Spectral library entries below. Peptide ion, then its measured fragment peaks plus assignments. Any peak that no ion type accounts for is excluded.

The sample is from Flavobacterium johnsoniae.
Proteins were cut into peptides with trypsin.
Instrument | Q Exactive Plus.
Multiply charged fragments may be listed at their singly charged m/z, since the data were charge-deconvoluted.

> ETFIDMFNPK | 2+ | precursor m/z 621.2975
203.102	106	a2
213.086	124	b2-H2O
233.164	133	internal-FI-CO
244.165	257	y2
261.158	67	internal-FI
341.182	97	y3-NH3
358.207	98	y3
360.155	177	b3-H2O
376.185	65	internal-FID
505.276	102	y4
588.262	64	b5-H2O
636.319	162	y5
751.343	999	y6
864.426	347	y7
1011.494	180	y8
Reliability: very high

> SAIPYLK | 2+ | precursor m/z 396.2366
60.045	30	a1
70.066	47	imm(P)
84.081	108	imm(K-NH3)
86.097	999	imm(L/I)
129.102	155	y1-H2O
131.081	71	a2
136.075	30	imm(Y)
147.113	51	y1
159.076	47	b2
185.127	21	internal-AI
211.142	14	internal-IP
260.196	47	y2
261.123	66	internal-PY
374.206	31	internal-IPY
520.312	177	y4
Reliability: high

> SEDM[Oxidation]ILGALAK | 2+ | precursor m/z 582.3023
84.045	237	imm(E-H2O)
84.081	189	imm(K-NH3)
86.097	999	imm(L/I)
129.102	217	y1-H2O
130.086	151	y1-NH3
147.112	250	y1
189.087	522	a2
199.180	154	internal-IL-CO
217.081	316	b2
218.149	255	y2
227.174	230	internal-IL
263.070	240	internal-DM[Oxidation]
332.107	244	b3
355.231	229	internal-ILGA
376.151	135	internal-DM[Oxidation]I
459.291	598	y5
479.145	126	b4
550.298	163	precursor-CH4SO++
572.373	598	y6
685.461	337	y7
883.526	319	y9-CH4SO
Reliability: very high